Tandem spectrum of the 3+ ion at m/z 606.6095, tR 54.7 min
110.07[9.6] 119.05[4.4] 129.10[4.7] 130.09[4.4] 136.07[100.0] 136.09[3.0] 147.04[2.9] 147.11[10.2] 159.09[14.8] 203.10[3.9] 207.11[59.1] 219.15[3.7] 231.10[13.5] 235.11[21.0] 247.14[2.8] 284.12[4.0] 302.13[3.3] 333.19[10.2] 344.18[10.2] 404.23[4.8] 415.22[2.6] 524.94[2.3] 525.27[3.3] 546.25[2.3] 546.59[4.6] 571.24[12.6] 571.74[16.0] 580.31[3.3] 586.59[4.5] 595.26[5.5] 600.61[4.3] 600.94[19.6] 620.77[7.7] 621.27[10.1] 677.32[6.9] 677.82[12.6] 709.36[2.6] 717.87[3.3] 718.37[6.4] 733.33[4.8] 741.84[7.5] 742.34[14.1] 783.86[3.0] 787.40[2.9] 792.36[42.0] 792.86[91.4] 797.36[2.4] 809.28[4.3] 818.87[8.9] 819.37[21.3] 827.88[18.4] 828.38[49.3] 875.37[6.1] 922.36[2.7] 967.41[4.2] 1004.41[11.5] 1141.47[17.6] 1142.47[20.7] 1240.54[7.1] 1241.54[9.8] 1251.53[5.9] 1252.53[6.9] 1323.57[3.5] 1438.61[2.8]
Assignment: YATEIVHEC[+125.0477]NEAWK 99%
Modifications: N-ethylmaleimide on C9
Intensity explained: 61%
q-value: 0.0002
Ion assignments:
147.11: y1+
333.19: y2+
404.23: y3+
875.37: y6+
1004.41: y7+
1141.47: y8+
571.24: y8++
1240.54: y9+
620.77: y9++
677.32: y10++
741.84: y11++
792.36: y12++
827.88: y13++
235.11: b2+
129.10: y1-H2O+
130.09: y1-NH3+
818.87: y13-H2O++
207.11: a2+
600.61: precursor-H2O+++
203.10: internal-TE-CO
231.10: internal-TE
284.12: internal-ATE-H2O
302.13: internal-ATE
344.18: internal-TEI
415.22: internal-ATEI
110.07: imm. H
136.07: imm. Y
159.09: imm. W
571.74: y8++ M+1
621.27: y9++ M+1
1142.47: y8+ M+1
1241.54: y9+ M+1

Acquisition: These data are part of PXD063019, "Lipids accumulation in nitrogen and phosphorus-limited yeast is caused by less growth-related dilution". Species listed for the study: Yarrowia lipolytica and Rhodotorula toruloides. The sample: strain: IFO0880; material: cells; method: label-free data-dependent acquisition, Orbitrap Fusion Lumos. The proteins underwent trypsin digestion. Peptides were fragmented with HCD.